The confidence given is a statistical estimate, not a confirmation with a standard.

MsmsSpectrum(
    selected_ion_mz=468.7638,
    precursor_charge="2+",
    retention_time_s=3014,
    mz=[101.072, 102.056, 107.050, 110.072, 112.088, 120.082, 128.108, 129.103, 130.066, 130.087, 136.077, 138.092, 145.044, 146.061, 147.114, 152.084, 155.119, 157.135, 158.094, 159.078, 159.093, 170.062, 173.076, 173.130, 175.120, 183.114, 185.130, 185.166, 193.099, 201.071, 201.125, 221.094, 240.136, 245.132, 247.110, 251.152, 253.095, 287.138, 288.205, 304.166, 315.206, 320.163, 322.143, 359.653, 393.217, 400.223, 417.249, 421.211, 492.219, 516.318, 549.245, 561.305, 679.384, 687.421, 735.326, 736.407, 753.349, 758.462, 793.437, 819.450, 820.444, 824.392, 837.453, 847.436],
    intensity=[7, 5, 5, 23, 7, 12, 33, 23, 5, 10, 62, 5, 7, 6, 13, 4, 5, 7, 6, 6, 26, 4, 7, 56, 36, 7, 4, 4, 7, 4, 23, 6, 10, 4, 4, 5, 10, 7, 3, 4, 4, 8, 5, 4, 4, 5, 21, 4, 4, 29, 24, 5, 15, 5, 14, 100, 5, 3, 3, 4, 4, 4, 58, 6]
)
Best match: VTGYVIER, confident, 99%
Chemical formula: C42H69N11O13; Theoretical neutral mass: 935.5076 Da; Share of listed intensity explained: 60%; Backbone bonds with an ion: 7 of 7; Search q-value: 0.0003; Order not fixed by the main ion series: none
Fragment matches: [(102.056, "immonium E"), (112.088, "immonium R-NH3"), (136.077, "immonium Y"), (158.094, "y1-NH3"), (159.078, "internal TG"), (173.130, "a2"), (175.120, "y1"), (183.114, "b2-H2O"), (193.099, "internal GY-CO"), (201.125, "b2"), (221.094, "internal GY"), (240.136, "b3-H2O"), (287.138, "y2-NH3"), (304.166, "y2"), (320.163, "internal GYV"), (322.143, "internal TGY"), (393.217, "a4"), (400.223, "y3-NH3"), (417.249, "y3"), (421.211, "b4"), (516.318, "y4"), (679.384, "y5"), (736.407, "y6"), (819.450, "y7-H2O"), (837.453, "y7")]

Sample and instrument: The sample is from Bombyx mori. Conditions of this sample: material: whole animal; time: egg, freshly laid (white); stage: egg. Proteins were proteolysed with trypsin. Instrument: Orbitrap Exploris 480 (fragmentation by HCD).